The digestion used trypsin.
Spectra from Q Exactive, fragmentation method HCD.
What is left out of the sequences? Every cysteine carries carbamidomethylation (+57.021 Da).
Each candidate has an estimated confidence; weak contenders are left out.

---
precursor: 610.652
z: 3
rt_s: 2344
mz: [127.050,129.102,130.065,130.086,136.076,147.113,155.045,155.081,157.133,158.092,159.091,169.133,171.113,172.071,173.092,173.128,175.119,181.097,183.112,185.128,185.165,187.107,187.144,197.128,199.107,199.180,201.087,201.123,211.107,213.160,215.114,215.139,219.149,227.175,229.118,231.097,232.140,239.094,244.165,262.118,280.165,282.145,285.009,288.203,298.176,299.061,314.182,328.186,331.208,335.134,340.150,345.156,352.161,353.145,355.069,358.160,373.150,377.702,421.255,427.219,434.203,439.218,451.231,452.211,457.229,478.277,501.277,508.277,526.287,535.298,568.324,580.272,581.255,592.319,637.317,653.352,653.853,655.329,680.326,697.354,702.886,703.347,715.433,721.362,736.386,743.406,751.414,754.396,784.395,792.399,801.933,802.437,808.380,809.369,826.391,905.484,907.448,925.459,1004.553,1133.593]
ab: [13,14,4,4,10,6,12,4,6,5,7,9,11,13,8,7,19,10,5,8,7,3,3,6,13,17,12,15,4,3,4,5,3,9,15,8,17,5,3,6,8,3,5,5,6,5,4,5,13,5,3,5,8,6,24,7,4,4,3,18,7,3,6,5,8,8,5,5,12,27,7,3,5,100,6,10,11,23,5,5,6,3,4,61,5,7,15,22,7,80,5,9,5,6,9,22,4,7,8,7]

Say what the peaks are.
175.119 y1, 232.140 y2, 331.208 y3, 478.277 y4, 535.298 y5, 592.319 y6, 721.362 y7, 792.399 y8, 905.484 y9, 1004.553 y10, 1133.593 y11, 172.071 b2, 697.354 b7, 826.391 b8, 925.459 b9, 158.092 y1-17, 215.114 y2-17, 314.182 y3-17, 703.347 y7-18, 155.045 b2-17, 352.161 b4-18, 353.145 b4-17, 451.231 b5-18, 452.211 b5-17, 580.272 b6-18, 581.255 b6-17, 680.326 b7-17, 808.380 b8-18, 809.369 b8-17, 907.448 b9-18, 157.133 int. IA-28, 171.113 int. PT-28, 173.092 int. AE-28, 173.128 int. TV-28, 181.097 int. PT-18, 183.112 int. TV-18, 185.128 int. IA, 185.165 int. VI-28, 199.107 int. PT, 201.087 int. AE, 201.123 int. TV, 211.107 int. VE-18, 213.160 int. VI, 229.118 int. VE, 262.118 int. GGF, 280.165 int. PTV-18, 298.176 int. PTV, 328.186 int. VEV, 340.150 int. EVE-18, 358.160 int. EVE, 427.219 int. PTVE, 457.229 int. VEVE, 526.287 int. PTVEV, 655.329 int. PTVEVE

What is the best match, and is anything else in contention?
GNPTVEVEVIAEGGFVGR
Confidence in the match: high, 99%
Competing matches: -

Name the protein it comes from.
Enolase (eno, A3DBQ5, Acetivibrio thermocellus), residues 20 to 37.